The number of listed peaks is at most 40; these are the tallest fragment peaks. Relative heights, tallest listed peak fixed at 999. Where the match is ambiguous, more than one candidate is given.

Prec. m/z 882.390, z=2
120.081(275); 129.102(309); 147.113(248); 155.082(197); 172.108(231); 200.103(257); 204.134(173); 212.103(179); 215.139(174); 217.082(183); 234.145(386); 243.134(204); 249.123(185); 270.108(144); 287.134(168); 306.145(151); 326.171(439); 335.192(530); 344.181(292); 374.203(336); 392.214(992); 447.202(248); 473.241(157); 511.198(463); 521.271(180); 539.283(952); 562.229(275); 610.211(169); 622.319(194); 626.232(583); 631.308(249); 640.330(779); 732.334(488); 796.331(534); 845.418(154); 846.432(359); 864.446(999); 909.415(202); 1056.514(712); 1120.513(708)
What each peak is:
y1 +K 147.113
y2 +G 204.134
y4 +C(+57.02)M(+15.99) 511.198
y5 +D 626.232
y7 +GI 796.331
y8 +L 909.415
y10 +PN 1120.513
b2 +QA 200.103
b3 +S 287.134
y1-H2O 129.102
y4-CH4SO 447.202
y5-CH4SO 562.229
y7-CH4SO 732.334
y8-CH4SO 845.418
y10-CH4SO 1056.514
b3-NH3 270.108
a2 172.108
Peptide call: QASENNPNLGIDC(+57.02)M(+15.99)GK (confidence 99%)
Modified residues: carbamidomethylation on C13 and oxidation on M14; Elemental formula: C69H114N22O28S2; Calculated mass: 1762.7614 Da; Matched intensity: 41%; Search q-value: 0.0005; Species: Spodoptera frugiperda; Observed mass: 1762.765 Da; Residues the ladder does not order: Q1-A2, E4-N6, P7-N8, G10-I11, C13-M14

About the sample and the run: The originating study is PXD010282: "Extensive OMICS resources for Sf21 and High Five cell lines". Organisms in this study: Spodoptera frugiperda and Trichoplusia ni. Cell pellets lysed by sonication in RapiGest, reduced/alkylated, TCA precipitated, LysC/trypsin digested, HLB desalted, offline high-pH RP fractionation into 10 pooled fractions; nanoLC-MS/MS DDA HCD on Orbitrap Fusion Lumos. The sample: strain: Sf21; material: cells; extract: tryptic peptides, high pH reversed-phase prefractionated; method: MaxQuant Andromeda peak list, HCD FTMS. The proteins had been digested by trypsin. Fragment peaks have been charge-reduced to 1+ wherever their charge could be determined.